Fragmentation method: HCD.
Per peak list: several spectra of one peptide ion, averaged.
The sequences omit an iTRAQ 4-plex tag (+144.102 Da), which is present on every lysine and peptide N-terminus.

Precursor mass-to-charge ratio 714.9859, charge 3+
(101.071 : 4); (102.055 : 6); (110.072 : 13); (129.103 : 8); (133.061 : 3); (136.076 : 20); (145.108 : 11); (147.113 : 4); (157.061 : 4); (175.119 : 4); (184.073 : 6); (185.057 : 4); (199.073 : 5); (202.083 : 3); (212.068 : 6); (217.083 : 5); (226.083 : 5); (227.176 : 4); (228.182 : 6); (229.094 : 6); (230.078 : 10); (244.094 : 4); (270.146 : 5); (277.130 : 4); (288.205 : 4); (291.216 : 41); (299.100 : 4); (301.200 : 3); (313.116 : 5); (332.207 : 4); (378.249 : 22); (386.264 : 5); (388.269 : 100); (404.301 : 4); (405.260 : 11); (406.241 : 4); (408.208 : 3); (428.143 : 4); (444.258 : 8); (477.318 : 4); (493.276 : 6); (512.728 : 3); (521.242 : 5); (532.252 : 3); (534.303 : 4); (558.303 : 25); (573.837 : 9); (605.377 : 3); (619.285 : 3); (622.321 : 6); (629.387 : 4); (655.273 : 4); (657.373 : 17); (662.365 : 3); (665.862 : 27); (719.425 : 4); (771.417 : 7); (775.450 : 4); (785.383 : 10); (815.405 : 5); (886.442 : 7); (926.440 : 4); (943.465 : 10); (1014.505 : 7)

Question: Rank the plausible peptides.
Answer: LGENVNDGASENS[Phospho]EDPK (confidence 95%)

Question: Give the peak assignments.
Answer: 102.055 = imm(E) | 145.108 = cleaved tag | 199.073 = internal-SE-18 | 202.083 = internal-ND-28 | 217.083 = internal-SE | 226.083 = internal-EN-18 | 230.078 = internal-ND | 244.094 = internal-EN | 291.216 = y1 | 388.269 = y2 | 408.208 = y6-98^2 | 444.258 = b3 | 558.303 = b4 | 657.373 = b5 | 771.417 = b6 | 815.405 = y6-98 | 886.442 = b7 | 926.440 = b8-17 | 943.465 = b8 | 1014.505 = b9

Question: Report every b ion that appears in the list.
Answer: b3, b4, b5, b6, b7, b8 and b9.

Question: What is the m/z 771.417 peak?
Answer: For m/z 771.417, the assignment is b6: the first 6 residues (LGENVN), charge 1+.

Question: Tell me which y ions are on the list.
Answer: y1 and y2.